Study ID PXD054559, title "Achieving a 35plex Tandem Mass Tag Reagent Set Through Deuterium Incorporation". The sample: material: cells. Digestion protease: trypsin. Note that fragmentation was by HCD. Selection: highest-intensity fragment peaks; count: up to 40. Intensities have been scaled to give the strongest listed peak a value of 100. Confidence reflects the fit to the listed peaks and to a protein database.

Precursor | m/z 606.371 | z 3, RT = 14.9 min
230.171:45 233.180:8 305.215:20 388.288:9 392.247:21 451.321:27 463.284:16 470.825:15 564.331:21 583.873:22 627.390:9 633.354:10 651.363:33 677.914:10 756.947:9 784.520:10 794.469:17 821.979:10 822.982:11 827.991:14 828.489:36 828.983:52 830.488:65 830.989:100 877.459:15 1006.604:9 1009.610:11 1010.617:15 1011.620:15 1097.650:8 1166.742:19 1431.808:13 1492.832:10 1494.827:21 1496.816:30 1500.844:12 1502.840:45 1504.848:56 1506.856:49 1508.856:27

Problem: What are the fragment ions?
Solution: 451.321 y1, 470.825 y3²⁺, 1166.742 y5, 583.873 y5²⁺, 627.390 y6²⁺, 677.914 y7²⁺, 392.247 b1, 463.284 b2, 564.331 b3, 651.363 b4, 877.459 b6, 633.354 b4-H2O, 305.215 tag ion

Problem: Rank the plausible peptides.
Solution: (+304.21)-SATSPEGK(+304.21)K(+304.21)
Estimated confidence: 99%
Close rivals: none in contention

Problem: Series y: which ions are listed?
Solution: y1, y3, y5, y6 and y7.

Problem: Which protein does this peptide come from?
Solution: Elongation factor 2 (EEF2, P13639), residues 276 to 284.

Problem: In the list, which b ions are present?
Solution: b1, b2, b3, b4 and b6.